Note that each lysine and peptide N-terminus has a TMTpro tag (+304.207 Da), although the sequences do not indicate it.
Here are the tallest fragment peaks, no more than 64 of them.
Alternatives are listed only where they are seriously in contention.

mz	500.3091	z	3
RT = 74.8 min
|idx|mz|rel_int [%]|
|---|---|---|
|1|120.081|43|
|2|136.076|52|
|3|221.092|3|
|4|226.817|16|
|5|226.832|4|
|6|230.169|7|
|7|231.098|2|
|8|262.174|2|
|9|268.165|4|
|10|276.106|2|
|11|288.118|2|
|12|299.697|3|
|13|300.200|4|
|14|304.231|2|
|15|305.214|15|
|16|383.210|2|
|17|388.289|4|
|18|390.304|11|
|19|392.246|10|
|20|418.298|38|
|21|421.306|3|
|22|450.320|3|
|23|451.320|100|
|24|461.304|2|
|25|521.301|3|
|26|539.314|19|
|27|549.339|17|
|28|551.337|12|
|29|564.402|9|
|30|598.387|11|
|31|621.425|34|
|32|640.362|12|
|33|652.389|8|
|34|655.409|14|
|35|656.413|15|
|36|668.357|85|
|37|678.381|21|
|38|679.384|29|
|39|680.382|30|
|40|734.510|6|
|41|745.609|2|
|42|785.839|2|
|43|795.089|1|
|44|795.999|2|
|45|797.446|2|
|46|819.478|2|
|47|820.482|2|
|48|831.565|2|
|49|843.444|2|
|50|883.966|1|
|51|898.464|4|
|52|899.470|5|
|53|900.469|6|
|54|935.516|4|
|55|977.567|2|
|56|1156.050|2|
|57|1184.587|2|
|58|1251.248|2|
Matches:
1. SFEPLGLK - 99%
Formula: C58[13C]14H117N11[15N]4O18; Mass error: +0.2 ppm; Matched intensity: 49%; Bond coverage: 7 of 7; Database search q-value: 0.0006; Observed mass: 1497.905 Da; Order not fixed by the main ion series: none
Ions assigned:
m/z 451.320: y1
m/z 564.402: y2
m/z 621.425: y3
m/z 734.510: y4
m/z 831.565: y5
m/z 392.246: b1
m/z 539.314: b2
m/z 668.357: b3
m/z 935.516: b6
m/z 521.301: b2-H2O
m/z 640.362: a3
m/z 268.165: internal-PLG
m/z 120.081: imm. F
m/z 305.214: tag ion

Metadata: Digestion: trypsin. Measurements were performed with Orbitrap Fusion Lumos as the instrument.